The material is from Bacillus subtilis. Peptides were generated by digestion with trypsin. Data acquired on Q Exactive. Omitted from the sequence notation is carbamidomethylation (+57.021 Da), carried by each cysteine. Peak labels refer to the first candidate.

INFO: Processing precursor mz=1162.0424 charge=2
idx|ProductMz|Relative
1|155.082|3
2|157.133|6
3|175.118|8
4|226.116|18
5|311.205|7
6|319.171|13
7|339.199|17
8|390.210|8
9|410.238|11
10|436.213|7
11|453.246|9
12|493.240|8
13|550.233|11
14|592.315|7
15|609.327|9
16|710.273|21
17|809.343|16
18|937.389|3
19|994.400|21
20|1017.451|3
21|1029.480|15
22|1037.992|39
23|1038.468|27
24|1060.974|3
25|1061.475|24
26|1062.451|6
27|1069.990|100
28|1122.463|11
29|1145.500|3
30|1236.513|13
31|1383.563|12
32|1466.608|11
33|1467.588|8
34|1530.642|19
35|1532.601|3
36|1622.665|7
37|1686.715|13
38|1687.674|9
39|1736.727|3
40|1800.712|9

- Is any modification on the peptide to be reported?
  Yes, the peptide bears oxidation on M10.

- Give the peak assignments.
    175.118 y(1)
  319.171 y(3)
  390.210 y(4)
  550.233 y(5)
  710.273 y(6)
  809.343 y(7)
  937.389 y(8)
  994.400 y(9)
  1122.463 y(10)
  1236.513 y(11)
  1383.563 y(12)
  1530.642 y(13)
  1686.715 y(15)
  1069.990 y(20)²⁺
  339.199 b(4)
  410.238 b(5)
  1060.974 y(20)-H2O²⁺
  1061.475 y(20)-NH3²⁺
  157.133 a(2)
  311.205 a(4)
  155.082 int PG
  226.116 int PGA
  453.246 int PGALN

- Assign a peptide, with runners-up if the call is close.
  AIPGALNGVM(+15.99)FNQGQVCCAGSR (confidence 0.99)

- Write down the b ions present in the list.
  b4 and b5.

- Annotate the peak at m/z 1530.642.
  The peak at m/z 1530.642 belongs to y(13), i.e. the last 13 residues (MFNQGQVCCAGSR), charge 1+.

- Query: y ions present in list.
  y1, y3, y4, y5, y6, y7, y8, y9, y10, y11, y12, y13, y15 and y20.